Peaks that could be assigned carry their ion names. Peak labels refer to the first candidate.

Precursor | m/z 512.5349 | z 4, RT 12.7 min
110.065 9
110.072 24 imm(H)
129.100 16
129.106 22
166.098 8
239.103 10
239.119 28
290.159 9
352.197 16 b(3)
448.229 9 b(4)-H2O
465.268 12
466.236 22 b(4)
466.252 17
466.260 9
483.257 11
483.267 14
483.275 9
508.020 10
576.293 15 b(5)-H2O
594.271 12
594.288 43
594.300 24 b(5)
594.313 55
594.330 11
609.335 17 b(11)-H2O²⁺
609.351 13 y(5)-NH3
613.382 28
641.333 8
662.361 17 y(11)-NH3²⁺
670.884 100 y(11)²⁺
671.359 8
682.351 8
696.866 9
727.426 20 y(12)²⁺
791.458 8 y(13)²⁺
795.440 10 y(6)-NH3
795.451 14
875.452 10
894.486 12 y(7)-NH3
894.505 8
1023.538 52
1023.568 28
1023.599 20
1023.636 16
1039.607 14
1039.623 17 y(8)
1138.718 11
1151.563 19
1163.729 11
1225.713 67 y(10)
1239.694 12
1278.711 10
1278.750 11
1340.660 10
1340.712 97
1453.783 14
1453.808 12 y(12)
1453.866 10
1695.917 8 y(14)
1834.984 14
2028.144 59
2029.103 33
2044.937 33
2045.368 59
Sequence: HTLNQIDSVKVWPRRPT
Certainty: 0.90
Not ruled out: none found
Modified residues: none
Molecular formula: C91H147N29O25
Theoretical neutral mass: 2046.1123 Da
Intensity explained: 31%
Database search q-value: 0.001
Protein: Alpha-2-HS-glycoprotein (AHSG, P12763)
Protein positions: 58-74
Species: Bos taurus
Measured neutral mass: 2046.110 Da
Order not shown by the fragments: H1-L3, S8-V9, K10-T17

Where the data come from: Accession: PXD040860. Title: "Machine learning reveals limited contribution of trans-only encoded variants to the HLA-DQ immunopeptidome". This sample is of Homo sapiens origin. The peptides went into the measurement without being digested by a protease. Acquired on TripleTOF 5600.